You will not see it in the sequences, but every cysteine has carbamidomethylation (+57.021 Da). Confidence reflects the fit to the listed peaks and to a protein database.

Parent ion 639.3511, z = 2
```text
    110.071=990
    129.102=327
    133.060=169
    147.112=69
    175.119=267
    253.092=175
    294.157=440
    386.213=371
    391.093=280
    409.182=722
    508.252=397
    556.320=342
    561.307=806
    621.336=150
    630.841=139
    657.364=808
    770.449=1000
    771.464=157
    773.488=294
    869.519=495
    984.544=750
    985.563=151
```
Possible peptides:
- VGHDVLTGLPNR (firm, 99%)
Modifications: none
Formula: C55H92N18O17
Calculated monoisotopic mass: 1276.6888 Da
Precursor mass error: -0.9 ppm
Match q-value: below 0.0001
From protein: Sensory box protein (PP_2258, Q88KN2)
Position in protein: 128-139
Organism: Pseudomonas putida
Precursor neutral mass: 1276.688 Da
Order taken from the database: V1-G2, G8-L9, P10-N11
Explained peaks:
```text
    110.071=990 <immonium H>
    129.102=327 <a2>
    133.060=169 <?>
    147.112=69 <?>
    175.119=267 <y1>
    253.092=175 <internal-HD>
    294.157=440 <b3>
    386.213=371 <y3>
    391.093=280 <?>
    409.182=722 <b4>
    508.252=397 <b5>
    556.320=342 <y5>
    561.307=806 <y10 2+>
    621.336=150 <b6>
    630.841=139 <parent-NH3 2+>
    657.364=808 <y6>
    770.449=1000 <y7>
    771.464=157 <?>
    773.488=294 <?>
    869.519=495 <y8>
    984.544=750 <y9>
    985.563=151 <?>
```

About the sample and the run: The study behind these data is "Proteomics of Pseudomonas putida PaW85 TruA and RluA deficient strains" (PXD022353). Sample origin: Pseudomonas putida KT2440. Conditions of this sample: strain: PaW85 (KT2440 isogenic); material: whole cells; genotype: rluA deletion; medium: M9 glucose + casamino acids; time: mid-log phase. The protease here was trypsin. The experiment used LTQ Orbitrap XL as its mass spectrometer.